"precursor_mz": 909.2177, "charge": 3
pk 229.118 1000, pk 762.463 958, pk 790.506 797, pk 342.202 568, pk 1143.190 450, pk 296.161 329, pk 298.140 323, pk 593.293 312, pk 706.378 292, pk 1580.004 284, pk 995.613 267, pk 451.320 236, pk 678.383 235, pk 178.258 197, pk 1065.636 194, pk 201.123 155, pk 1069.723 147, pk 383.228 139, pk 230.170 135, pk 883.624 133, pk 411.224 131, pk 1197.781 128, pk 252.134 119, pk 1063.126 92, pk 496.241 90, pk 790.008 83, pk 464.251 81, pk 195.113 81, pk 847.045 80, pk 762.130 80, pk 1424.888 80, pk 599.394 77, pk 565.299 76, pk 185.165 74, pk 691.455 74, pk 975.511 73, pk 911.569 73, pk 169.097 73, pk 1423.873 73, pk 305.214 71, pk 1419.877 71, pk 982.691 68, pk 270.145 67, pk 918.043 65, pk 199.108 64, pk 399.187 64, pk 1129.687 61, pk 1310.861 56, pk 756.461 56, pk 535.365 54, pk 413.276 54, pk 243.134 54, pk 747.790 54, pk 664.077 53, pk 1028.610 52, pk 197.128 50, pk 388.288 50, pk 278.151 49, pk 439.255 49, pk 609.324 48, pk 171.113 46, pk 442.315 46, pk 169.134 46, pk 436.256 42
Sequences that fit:
* VELVPPTPAEIPTAIQSVK[TMTpro]K[TMTpro] [confident]
Modified residues: a TMTpro tag on K19 and a TMTpro tag on K20 | Molecular formula: C113[13C]14H215N25[15N]4O35 | Cleavages seen: 14 of 19 | Measured neutral mass: 2724.631 Da
Peak labels:
| m/z | ion |
|---|---|
| 169.097 | int. PA |
| 169.134 | int. VP-CO |
| 171.113 | int. PT-CO |
| 195.113 | int. PP |
| 197.128 | int. VP |
| 199.108 | int. PT |
| 201.123 | a2 |
| 229.118 | b2 |
| 243.134 | int. EL |
| 252.134 | int. TPA-H2O |
| 270.145 | int. TPA |
| 278.151 | int. PPT-H2O |
| 296.161 | int. PPT |
| 298.140 | int. PAE |
| 305.214 | tag ion |
| 342.202 | b3 |
| 383.228 | int. IPTA |
| 399.187 | int. TPAE |
| 411.224 | int. PAEI |
| 439.255 | int. ELVP |
| 442.315 | y2++ |
| 451.320 | y1 |
| 464.251 | int. PPTPA |
| 496.241 | int. PTPAE |
| 535.365 | y4++ |
| 593.293 | int. PPTPAE |
| 599.394 | y5++ |
| 609.324 | int. PTPAEI |
| 691.455 | y7++ |
| 790.506 | y9++ |
| 847.045 | y10++ |
| 883.624 | y2 |
| 911.569 | y11++ |
| 982.691 | y3 |
| 995.613 | y13++ |
| 1069.723 | y4 |
| 1143.190 | y16++ |
| 1197.781 | y5 |
| 1310.861 | y6 |
| 1580.004 | y9 |

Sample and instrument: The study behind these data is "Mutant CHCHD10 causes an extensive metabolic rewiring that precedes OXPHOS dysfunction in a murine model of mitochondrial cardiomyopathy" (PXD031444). The sample was sourced from Mus musculus. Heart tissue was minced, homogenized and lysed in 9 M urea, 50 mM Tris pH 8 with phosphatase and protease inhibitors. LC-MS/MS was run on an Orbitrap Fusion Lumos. Experimental condition: material: heart. Proteins were digested with trypsin. The instrument was Orbitrap Fusion Lumos, and the fragmentation method was HCD.